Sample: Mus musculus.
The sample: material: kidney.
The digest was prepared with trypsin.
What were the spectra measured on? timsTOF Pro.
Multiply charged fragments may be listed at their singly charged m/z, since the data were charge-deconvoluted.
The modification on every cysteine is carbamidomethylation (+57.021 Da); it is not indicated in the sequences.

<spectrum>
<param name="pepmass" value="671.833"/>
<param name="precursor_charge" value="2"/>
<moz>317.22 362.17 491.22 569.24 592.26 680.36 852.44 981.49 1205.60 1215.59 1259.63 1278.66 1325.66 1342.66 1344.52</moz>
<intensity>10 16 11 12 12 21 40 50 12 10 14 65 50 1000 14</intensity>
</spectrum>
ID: M[Oxidation]K[hydroxyisobutyryl]ETAEAYLGK
Conf.: possible
Precursor neutral mass: 1341.651 Da
Ions assigned:
m/z 317.22: y(3)
m/z 362.17: b(2)
m/z 491.22: b(3)
m/z 592.26: b(4)
m/z 680.36: y(6)
m/z 852.44: y(8)
m/z 981.49: y(9)
m/z 1342.66: prec